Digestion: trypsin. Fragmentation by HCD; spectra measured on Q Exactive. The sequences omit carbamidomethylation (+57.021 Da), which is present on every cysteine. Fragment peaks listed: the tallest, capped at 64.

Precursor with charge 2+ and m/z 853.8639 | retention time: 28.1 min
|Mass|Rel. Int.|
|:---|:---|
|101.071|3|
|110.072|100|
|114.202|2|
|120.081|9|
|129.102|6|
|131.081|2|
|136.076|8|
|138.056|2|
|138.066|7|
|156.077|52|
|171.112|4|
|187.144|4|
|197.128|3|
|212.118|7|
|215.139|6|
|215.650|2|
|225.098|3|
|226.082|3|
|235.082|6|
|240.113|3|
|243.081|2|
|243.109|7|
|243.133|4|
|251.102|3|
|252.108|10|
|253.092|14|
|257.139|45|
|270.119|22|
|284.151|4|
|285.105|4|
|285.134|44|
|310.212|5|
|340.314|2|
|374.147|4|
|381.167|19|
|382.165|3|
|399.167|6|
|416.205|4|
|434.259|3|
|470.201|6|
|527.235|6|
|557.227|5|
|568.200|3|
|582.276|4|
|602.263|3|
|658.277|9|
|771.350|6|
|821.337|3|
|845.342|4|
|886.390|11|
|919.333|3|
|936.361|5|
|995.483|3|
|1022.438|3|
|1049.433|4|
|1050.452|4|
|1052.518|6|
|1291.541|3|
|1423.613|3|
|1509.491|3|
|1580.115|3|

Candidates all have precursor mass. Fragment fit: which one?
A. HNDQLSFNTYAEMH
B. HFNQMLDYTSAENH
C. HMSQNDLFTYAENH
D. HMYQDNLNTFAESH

It is B, HFNQMLDYTSAENH.

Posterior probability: 99%
Annotation: 101.071 (imm. Q) | 110.072 (imm. H) | 120.081 (imm. F) | 136.076 (imm. Y) | 138.066 (y1-H2O) | 156.077 (y1) | 243.109 (internal NQ) | 252.108 (y2-H2O) | 253.092 (y2-NH3) | 257.139 (a2) | 270.119 (y2) | 285.134 (b2) | 374.147 (internal NQM) | 381.167 (b3-H2O) | 399.167 (y3) | 470.201 (y4) | 527.235 (b4) | 557.227 (y5) | 658.277 (b5) | 771.350 (b6) | 821.337 (y7) | 845.342 (p-NH3^2) | 886.390 (b7) | 919.333 (y8-NH3) | 936.361 (y8) | 1049.433 (b8) | 1291.541 (b11-NH3)